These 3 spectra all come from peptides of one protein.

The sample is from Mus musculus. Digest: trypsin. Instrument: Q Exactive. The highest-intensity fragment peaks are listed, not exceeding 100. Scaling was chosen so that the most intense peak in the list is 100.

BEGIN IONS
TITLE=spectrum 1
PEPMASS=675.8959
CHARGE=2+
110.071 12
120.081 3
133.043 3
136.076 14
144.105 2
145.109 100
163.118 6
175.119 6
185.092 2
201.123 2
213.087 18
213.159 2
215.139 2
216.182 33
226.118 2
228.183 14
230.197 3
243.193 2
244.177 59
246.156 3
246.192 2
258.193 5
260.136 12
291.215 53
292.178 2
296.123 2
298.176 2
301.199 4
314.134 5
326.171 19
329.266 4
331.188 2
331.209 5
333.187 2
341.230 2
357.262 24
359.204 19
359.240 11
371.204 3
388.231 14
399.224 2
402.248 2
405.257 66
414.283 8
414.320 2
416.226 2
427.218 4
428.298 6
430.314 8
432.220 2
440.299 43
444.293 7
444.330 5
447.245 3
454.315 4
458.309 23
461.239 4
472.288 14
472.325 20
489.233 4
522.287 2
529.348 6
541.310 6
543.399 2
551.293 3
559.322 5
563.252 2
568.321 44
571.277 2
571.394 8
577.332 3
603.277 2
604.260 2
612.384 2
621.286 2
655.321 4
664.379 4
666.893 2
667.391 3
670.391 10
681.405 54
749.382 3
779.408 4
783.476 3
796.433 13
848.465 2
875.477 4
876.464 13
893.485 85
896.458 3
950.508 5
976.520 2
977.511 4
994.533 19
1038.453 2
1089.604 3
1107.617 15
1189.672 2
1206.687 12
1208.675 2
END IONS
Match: (+144.10)-VLTPDLYNK(+144.10), probability 0.99
Peak labels: imm(Y) = 136.076, cleaved tag = 145.109, int. PD-28 = 185.092, int. PD = 213.087, int. LT = 215.139, a1 = 216.182, b1 = 244.177, y1 = 291.215, int. TPD-18 = 296.123, int. TPD = 314.134, int. PDL = 326.171, a2 = 329.266, b2 = 357.262, y2-17 = 388.231, y2 = 405.257, int. LTPD = 427.218, a3 = 430.314, b3-18 = 440.299, y6^2+ = 447.245, b3 = 458.309, int. PDLY = 489.233, y3-17 = 551.293, y3 = 568.321, int. PDLYN = 603.277, y4-17 = 664.379, precursor-18^2+ = 666.893, precursor-18^2+ iso1 = 667.391, b5 = 670.391, y4 = 681.405, y5-17 = 779.408, b6 = 783.476, y5 = 796.433, y6-18 = 875.477, y6-17 = 876.464, y6 = 893.485, y7-18 = 976.520, y7-17 = 977.511, y7 = 994.533, y8-18 = 1089.604, y8 = 1107.617

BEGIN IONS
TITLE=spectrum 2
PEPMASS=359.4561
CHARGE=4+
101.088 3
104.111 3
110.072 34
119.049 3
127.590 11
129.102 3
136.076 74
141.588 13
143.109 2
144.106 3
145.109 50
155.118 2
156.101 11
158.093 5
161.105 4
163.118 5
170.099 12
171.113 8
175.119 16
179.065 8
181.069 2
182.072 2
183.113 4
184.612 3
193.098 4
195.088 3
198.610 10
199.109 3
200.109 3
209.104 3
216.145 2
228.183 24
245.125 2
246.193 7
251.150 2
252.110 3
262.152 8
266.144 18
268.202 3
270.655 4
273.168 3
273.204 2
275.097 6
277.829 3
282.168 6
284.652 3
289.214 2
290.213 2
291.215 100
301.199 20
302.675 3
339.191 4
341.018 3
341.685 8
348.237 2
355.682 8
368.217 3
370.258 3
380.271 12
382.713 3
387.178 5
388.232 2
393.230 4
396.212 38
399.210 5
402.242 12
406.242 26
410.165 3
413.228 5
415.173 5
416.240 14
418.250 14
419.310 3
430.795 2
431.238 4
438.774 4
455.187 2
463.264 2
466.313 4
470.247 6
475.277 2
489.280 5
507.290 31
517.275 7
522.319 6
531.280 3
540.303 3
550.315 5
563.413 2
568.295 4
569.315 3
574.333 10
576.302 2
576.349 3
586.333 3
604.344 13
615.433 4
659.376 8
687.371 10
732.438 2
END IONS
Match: (+144.10)-HGGYK(+144.10)PTDK(+144.10), probability 0.99
Peak labels: imm(H) = 110.072, imm(Y) = 136.076, b1^2+ = 141.588, cleaved tag = 145.109, b2^2+ = 170.099, int. PT-28 = 171.113, b3^2+ = 198.610, int. PT = 199.109, y1-18 = 273.204, b5^3+ = 277.829, b1 = 282.168, y1 = 291.215, y4^2+ = 302.675, b2 = 339.191, a3 = 368.217, int. K(+144.10)P = 370.258, y2-18 = 388.232, b3 = 396.212, y2 = 406.242, b5^2+ = 416.240, y5^2+ = 438.774, y3-18 = 489.280, y3 = 507.290, y7-17^2+ = 540.303, int. GGYK(+144.10) = 550.315, y4-18 = 586.333, y4 = 604.344

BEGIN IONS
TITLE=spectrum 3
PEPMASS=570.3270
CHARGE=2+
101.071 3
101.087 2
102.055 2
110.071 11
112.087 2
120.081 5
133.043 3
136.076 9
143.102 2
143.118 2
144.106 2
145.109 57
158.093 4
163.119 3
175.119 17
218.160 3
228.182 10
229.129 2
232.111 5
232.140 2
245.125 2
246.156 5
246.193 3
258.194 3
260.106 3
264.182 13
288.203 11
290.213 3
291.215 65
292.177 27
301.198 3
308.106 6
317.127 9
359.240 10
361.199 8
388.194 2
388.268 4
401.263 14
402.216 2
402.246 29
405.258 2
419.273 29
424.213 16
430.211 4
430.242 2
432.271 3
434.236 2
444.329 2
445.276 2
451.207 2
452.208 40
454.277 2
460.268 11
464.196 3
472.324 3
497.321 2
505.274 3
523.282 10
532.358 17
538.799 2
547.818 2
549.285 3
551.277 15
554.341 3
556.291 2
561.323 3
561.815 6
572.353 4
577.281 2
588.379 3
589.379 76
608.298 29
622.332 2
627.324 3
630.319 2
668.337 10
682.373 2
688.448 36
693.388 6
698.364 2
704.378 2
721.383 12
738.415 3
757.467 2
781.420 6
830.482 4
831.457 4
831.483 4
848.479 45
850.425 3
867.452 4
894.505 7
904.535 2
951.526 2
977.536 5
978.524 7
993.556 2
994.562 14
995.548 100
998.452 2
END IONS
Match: (+144.10)-FC(+57.02)VGLQK(+144.10), probability 0.99
Peak labels: imm(Q) = 101.071, imm(F) = 120.081, imm(C(cam)) = 133.043, cleaved tag = 145.109, int. C(+57.02)V-28 = 232.111, int. C(+57.02)V = 260.106, a1 = 264.182, y1 = 291.215, b1 = 292.177, int. C(+57.02)VG = 317.127, y2-18 = 401.263, y2-17 = 402.246, y2 = 419.273, a2 = 424.213, int. C(+57.02)VGL = 430.211, b2 = 452.208, a3 = 523.282, y3 = 532.358, b3 = 551.277, precursor-18^2+ = 561.323, precursor-17^2+ = 561.815, y4-17 = 572.353, y4 = 589.379, b4 = 608.298, y5 = 688.448, a5 = 693.388, b5 = 721.383, y6-17 = 831.457, y6 = 848.479

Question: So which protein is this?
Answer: Creatine kinase M-type (Ckm, P07310).

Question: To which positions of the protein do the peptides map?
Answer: VLTPDLYNK (33-41), HGGYKPTDK (97-105), FCVGLQK (253-259).

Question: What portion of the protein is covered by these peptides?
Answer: The coverage comes to 25 of 381 residues, or 7%.